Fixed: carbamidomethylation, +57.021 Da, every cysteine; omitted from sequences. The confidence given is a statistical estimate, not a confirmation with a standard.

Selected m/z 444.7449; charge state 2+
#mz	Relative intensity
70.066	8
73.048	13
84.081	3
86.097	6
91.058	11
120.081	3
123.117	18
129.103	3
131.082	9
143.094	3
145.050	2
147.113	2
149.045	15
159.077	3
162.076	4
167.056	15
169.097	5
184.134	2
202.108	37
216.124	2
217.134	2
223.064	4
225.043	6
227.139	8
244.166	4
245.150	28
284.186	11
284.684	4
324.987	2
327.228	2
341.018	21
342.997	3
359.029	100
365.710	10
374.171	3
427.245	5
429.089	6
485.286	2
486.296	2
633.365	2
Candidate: SAPFELPK 80%
What each peak is: imm. P = 70.066; imm. K-NH3 = 84.081; imm. L/I = 86.097; imm. F = 120.081; y1-H2O = 129.103; a2 = 131.082; y1 = 147.113; b2 = 159.077; y2-NH3 = 227.139; y2 = 244.166; y6++ = 365.710; y4 = 486.296; y5 = 633.365

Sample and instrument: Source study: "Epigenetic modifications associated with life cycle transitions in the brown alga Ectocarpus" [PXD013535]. The sample was obtained from Ectocarpus siliculosus. Experimental condition: strain: Ec32; material: histones from isolated nuclei; extract: acid-extracted histones, SDS-PAGE gel band, protease digest. Digestion protease: trypsin. Mass spectrometer: Q Exactive HF-X. Fragmentation method: HCD.